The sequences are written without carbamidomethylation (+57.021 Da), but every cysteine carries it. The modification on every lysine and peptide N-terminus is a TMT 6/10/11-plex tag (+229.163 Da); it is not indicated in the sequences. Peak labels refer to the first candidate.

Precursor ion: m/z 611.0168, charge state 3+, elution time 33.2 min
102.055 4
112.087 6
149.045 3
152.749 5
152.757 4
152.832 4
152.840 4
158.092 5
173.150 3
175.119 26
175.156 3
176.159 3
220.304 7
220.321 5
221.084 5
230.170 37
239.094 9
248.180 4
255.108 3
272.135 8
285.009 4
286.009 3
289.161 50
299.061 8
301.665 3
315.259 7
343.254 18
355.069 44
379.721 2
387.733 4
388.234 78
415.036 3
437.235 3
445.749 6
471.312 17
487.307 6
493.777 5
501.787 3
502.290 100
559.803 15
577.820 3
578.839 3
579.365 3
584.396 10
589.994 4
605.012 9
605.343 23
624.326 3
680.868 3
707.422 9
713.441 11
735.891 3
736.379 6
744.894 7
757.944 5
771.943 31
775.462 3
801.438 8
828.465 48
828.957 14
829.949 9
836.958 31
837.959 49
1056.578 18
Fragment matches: 102.055: Imm-E, 112.087: Imm-R-17, 158.092: y1-17, 175.119: y1, 230.170: whole tag, 272.135: y2-17, 289.161: y2, 315.259: a1, 343.254: b1, 379.721: y4-17(2+), 388.234: y4(2+), 437.235: y5-17(2+), 445.749: y5(2+), 471.312: b2, 487.307: int KE, 493.777: y6-17(2+), 502.290: y6(2+), 559.803: y7(2+), 584.396: b3, 605.012: precursor-18(3+), 605.343: precursor-17(3+), 624.326: y8(2+), 680.868: y9(2+), 707.422: b8(2+), 713.441: b4, 735.891: y10-18(2+), 736.379: y10-17(2+), 744.894: y10(2+), 771.943: b9(2+), 775.462: y4, 828.465: b5, 828.957: b10(2+), 1056.578: b7
Rank 1: LQLEDLDKENR
Conf.: secure, 99%
Not ruled out: n/a
Molecular formula: C73[13C]8H137N19[15N]2O26 | Monoisotopic mass: 1830.0253 Da | Mass error: +1.8 ppm | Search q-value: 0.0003 | Order not fixed by the main ion series: none

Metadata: The specimen is from Oceanidesulfovibrio marinus. Sample conditions: run type: fraction series; strain: CS1; material: cells. Protein cleavage by trypsin. Fragmentation: HCD; instrument: Q Exactive Plus.